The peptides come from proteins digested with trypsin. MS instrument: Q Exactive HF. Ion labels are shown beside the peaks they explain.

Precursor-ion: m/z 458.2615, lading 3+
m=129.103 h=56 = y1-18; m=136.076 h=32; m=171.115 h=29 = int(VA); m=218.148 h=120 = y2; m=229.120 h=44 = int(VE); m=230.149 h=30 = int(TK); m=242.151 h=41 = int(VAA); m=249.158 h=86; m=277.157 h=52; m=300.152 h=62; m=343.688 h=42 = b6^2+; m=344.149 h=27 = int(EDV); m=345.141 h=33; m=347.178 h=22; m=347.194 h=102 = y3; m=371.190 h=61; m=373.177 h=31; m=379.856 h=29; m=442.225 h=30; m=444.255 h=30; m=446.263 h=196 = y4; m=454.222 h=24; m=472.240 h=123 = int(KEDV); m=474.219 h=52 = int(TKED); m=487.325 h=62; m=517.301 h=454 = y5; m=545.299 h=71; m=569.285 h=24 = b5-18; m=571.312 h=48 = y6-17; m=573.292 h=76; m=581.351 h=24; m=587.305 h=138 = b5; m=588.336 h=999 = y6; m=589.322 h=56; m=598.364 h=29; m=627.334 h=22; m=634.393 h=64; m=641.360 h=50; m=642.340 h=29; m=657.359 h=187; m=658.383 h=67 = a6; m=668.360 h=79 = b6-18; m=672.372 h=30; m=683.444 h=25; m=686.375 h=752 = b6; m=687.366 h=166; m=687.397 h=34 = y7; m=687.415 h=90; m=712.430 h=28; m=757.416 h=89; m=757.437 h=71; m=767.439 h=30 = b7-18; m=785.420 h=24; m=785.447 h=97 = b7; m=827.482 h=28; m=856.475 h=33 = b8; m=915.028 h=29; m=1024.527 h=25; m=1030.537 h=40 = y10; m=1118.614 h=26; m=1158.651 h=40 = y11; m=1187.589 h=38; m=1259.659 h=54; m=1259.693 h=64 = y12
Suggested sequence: ITKEDVVAAVEAK
Reliability: 99%
Also possible: none found
Mods: none | Chemical formula: C60H105N15O21 | Monoisotopic mass: 1371.7609 Da | Precursor error: +1.3 ppm | Explained intensity: 67% | Backbone bonds with an ion: 10 of 12 | Precursor neutral mass: 1371.763 Da | Order not shown by the fragments: E4-D5, A12-K13